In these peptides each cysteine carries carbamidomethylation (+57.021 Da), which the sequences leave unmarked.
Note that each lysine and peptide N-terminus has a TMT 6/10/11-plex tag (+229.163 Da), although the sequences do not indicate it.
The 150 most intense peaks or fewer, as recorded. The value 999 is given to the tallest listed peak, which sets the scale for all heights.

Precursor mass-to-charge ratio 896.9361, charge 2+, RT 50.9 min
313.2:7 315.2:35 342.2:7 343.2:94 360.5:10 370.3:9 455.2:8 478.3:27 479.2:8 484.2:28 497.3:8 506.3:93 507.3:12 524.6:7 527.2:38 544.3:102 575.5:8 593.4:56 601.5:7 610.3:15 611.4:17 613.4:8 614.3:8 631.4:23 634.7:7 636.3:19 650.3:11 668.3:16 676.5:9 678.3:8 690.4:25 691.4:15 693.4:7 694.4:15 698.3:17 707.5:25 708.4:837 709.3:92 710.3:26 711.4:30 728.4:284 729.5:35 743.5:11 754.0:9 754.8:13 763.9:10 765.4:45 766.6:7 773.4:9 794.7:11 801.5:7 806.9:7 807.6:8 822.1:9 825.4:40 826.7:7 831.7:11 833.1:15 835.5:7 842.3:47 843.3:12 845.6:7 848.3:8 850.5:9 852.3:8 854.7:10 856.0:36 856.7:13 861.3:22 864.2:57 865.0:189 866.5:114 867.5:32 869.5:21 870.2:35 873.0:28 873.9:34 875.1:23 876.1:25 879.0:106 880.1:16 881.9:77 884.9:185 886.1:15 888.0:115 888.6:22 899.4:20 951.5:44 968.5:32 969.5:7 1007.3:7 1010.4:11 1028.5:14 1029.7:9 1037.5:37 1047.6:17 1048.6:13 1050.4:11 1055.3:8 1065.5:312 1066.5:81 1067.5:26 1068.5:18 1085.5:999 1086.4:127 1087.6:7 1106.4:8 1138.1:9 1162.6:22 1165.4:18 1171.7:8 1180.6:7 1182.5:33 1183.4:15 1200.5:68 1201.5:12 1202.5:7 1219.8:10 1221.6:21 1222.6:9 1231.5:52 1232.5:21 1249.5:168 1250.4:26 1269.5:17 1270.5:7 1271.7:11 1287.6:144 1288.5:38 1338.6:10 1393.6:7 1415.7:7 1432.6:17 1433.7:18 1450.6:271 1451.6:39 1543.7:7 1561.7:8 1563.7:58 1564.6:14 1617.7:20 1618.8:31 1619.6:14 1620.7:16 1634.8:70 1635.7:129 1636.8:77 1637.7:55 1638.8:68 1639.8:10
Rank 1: LYSDGEGNPSPSQGR
Match confidence: secure, 99%
Modified residues: only the fixed ones
Chemical formula: C72[13C]4H118N21[15N]O28
Monoisotopic mass: 1791.8590 Da
Error: -0.8 ppm
Share of listed intensity explained: 66%
Bond coverage: 10 of 14
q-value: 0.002
Measured neutral mass: 1791.858 Da
Peptide ends: one end was not made by the enzyme
Peak labels: a_1 = 315.2; b_1 = 343.2; a_2 = 478.3; b_2 = 506.3; b_2 M+1 = 507.3; y_5-NH3 = 527.2; y_5 = 544.3; b_3 = 593.4; y_6 = 631.4; b_4-H2O = 690.4; b_4-H2O M+1 = 691.4; b_4 = 708.4; b_4 M+1 = 709.3; y_7-NH3 = 711.4; y_7 = 728.4; y_7 M+1 = 729.5; b_5 = 765.4; y_8-NH3 = 825.4; a_6 = 866.5; prec-H2O++ = 888.0; b_7 = 951.5; a_8 = 1037.5; b_8 = 1065.5; b_8 M+1 = 1066.5; y_11 = 1085.5; y_11 M+1 = 1086.4; b_9 = 1162.6; y_12-H2O = 1182.5; y_12-H2O M+1 = 1183.4; y_12 = 1200.5; y_12 M+1 = 1201.5; a_10 = 1221.6; b_10-H2O = 1231.5; b_10 = 1249.5; b_10 M+1 = 1250.4; y_13 = 1287.6; y_13 M+1 = 1288.5; y_14 = 1450.6; y_14 M+1 = 1451.6; b_14 = 1618.8; b_14 M+1 = 1619.6

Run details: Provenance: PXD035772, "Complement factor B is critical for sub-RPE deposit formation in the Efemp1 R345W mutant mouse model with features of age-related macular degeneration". The specimen is from Mus musculus. The study tests whether alternative complement pathway factor B (Cfb) is needed for sub-RPE deposit formation in Efemp1 R345W knock-in mice, a model with features of age-related macular degeneration. Eye proteomes from aged mice of different genotypes were compared by TMT11 multiplexed quantitative proteomics. All runs are fractions of one pooled labelled sample. Digestion was done with trypsin. Which instrument and fragmentation? Orbitrap Fusion Lumos and CID. Fragments were measured at unit resolution, so match them within 0.5 m/z.